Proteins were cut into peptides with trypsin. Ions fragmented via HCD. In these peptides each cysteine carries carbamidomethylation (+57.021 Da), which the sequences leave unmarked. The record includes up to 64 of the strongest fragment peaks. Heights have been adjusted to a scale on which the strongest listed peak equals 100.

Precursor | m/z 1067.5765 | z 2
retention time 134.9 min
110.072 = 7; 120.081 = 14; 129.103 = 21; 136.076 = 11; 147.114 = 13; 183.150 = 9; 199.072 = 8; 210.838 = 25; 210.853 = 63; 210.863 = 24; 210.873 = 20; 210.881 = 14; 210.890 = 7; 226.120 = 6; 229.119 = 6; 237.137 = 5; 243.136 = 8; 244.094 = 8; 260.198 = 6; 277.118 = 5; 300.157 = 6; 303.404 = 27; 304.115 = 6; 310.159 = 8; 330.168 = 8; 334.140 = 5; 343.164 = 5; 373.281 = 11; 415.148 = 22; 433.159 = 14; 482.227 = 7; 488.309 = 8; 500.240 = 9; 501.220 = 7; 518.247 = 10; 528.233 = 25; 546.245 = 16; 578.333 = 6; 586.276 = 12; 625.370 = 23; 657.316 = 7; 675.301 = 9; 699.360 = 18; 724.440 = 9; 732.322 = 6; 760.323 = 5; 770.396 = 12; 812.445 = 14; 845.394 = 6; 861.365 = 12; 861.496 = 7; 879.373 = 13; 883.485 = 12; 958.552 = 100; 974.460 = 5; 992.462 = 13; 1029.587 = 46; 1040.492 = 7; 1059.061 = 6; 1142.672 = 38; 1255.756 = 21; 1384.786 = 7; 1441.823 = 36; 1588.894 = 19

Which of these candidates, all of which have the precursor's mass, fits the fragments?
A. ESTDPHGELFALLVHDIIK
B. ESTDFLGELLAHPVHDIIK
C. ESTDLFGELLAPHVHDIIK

Choice C, ESTDLFGELLAPHVHDIIK. Matched b and y ions by option: 7 for A, 16 for B and 18 for C.

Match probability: 0.90
Fragment matches: immonium H = 110.072, immonium F = 120.081, y1-H2O = 129.103, y1 = 147.114, b2-H2O = 199.072, int DL = 229.119, int HV = 237.137, int EL = 243.136, y2 = 260.198, int GEL = 300.157, int STD = 304.115, int TDL = 330.168, int FGE = 334.140, y3 = 373.281, b4-H2O = 415.148, b4 = 433.159, y4 = 488.309, a5 = 518.247, b5-H2O = 528.233, b5 = 546.245, int PHVHD = 586.276, y5 = 625.370, b6-H2O = 675.301, int PHVHDI = 699.360, y6 = 724.440, b7-H2O = 732.322, b8-H2O = 861.365, y7 = 861.496, b8 = 879.373, y8 = 958.552, b9-H2O = 974.460, b9 = 992.462, y9 = 1029.587, precursor-NH3(2+) = 1059.061, y10 = 1142.672, y11 = 1255.756, y12 = 1384.786, y13 = 1441.823, y14 = 1588.894